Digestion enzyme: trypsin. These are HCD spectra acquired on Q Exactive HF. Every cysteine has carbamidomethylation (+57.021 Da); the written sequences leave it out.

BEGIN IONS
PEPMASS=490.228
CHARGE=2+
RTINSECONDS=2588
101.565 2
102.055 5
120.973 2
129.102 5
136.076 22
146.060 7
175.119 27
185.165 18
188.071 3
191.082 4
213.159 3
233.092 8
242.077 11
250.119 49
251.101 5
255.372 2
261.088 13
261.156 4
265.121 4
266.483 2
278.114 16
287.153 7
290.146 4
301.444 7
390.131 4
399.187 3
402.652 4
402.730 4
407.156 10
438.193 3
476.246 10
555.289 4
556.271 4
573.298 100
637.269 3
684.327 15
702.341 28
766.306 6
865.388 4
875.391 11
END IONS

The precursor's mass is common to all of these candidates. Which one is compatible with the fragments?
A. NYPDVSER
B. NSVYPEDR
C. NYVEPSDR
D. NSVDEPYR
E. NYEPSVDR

Candidate E. Matches (b and y ions) = 4 for A, 3 for B, 5 for C, 2 for D and 8 for E.

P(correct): 99%
Ions assigned: 102.055 is imm E, 136.076 is imm Y, 175.119 is y1+, 250.119 is a2+, 261.088 is b2-NH3+, 278.114 is b2+, 287.153 is y5++, 290.146 is y2+, 390.131 is b3-NH3+, 399.187 is int(PSVD), 407.156 is b3+, 476.246 is y4+, 555.289 is y5-H2O+, 556.271 is y5-NH3+, 573.298 is y5+, 684.327 is y6-H2O+, 702.341 is y6+